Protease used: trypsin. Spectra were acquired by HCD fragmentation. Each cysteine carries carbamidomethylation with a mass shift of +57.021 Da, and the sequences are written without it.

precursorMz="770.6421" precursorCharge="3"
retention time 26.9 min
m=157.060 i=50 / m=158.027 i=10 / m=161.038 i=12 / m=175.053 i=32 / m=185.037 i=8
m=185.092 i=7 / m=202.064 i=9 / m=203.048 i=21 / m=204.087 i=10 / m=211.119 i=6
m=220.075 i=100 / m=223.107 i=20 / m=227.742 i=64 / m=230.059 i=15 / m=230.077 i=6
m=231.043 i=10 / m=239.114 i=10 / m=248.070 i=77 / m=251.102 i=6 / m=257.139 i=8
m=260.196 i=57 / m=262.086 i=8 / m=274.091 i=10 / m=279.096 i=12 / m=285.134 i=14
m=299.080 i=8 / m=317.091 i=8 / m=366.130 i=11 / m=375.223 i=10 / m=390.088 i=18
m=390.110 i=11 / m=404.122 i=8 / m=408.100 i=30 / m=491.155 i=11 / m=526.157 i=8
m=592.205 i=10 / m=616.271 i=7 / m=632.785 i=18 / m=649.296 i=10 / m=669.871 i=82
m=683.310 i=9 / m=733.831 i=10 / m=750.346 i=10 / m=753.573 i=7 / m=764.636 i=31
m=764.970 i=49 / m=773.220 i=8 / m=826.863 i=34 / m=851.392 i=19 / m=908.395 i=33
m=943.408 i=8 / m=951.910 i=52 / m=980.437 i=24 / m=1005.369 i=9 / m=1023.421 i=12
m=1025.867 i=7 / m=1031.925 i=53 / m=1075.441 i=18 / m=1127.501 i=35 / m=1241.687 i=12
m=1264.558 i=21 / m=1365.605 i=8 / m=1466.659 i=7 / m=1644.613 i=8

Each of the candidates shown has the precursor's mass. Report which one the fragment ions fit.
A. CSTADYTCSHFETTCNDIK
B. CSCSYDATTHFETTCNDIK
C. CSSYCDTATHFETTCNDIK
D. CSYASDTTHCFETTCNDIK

B fits best. Matches among the b and y ions: 14 for A, 23 for B, 18 for C and 12 for D.

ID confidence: 0.99
Annotated peaks: int(TH-CO) (211.119); a2 (220.075); int(SY-CO) (223.107); b2-H2O (230.059); int(ND) (230.077); int(TH) (239.114); b2 (248.070); int(SY) (251.102); int(HF-CO) (257.139); y2 (260.196); int(TC) (262.086); int(YD) (279.096); int(HF) (285.134); int(SYD) (366.130); y3 (375.223); b3-H2O (390.088); int(CND) (390.110); b3 (408.100); int(TCND) (491.155); int(CSYD) (526.157); b10++ (592.205); y10++ (632.785); y5 (649.296); y11++ (683.310); y12++ (733.831); y6 (750.346); prec-H2O+++ (764.636); prec-NH3+++ (764.970); b6 (773.220); y14++ (826.863); y7 (851.392); y15++ (908.395); y16++ (951.910); y8 (980.437); y17-NH3++ (1023.421); b17++ (1025.867); y17++ (1031.925); y18++ (1075.441); y9 (1127.501); y10 (1264.558); y11 (1365.605); y12 (1466.659)